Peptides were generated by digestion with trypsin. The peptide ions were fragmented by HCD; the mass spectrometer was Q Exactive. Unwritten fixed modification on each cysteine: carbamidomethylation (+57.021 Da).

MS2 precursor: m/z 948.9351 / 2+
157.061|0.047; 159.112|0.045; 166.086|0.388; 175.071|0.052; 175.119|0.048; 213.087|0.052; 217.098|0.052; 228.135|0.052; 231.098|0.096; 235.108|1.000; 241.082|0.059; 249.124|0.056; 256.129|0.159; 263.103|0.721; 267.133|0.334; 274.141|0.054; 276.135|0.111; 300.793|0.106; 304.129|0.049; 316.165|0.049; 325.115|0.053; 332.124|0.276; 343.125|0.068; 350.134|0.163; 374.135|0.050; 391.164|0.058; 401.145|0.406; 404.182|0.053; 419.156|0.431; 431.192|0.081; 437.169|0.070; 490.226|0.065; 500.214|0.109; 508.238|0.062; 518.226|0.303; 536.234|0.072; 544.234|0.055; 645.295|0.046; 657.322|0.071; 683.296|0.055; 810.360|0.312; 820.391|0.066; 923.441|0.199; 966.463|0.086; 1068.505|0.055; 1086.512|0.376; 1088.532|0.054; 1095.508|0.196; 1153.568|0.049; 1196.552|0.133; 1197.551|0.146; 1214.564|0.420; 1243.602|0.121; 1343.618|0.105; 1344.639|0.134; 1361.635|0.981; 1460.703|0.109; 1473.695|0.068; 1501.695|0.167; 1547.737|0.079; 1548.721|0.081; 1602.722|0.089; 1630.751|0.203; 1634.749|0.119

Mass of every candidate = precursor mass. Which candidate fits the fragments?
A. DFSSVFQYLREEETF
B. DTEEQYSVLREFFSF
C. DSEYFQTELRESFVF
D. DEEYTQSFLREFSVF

Answer: A

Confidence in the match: high
Labelled peaks: 157.061 [internal SS-H2O] | 166.086 [y1] | 175.071 [internal SS] | 213.087 [internal ET-H2O] | 231.098 [internal ET] | 235.108 [a2] | 249.124 [y2-H2O] | 256.129 [internal SSV-H2O] | 263.103 [b2] | 267.133 [y2] | 274.141 [internal SSV] | 276.135 [internal FQ] | 332.124 [b3-H2O] | 350.134 [b3] | 419.156 [b4-H2O] | 437.169 [b4] | 508.238 [a5] | 518.226 [b5-H2O] | 536.234 [b5] | 544.234 [internal REEE] | 683.296 [b6] | 810.360 [y6] | 923.441 [y7] | 1068.505 [y8-H2O] | 1086.512 [y8] | 1196.552 [y9-H2O] | 1197.551 [y9-NH3] | 1214.564 [y9] | 1243.602 [b10] | 1343.618 [y10-H2O] | 1361.635 [y10] | 1460.703 [y11] | 1473.695 [a12] | 1501.695 [b12] | 1547.737 [y12] | 1630.751 [b13] | 1634.749 [y13]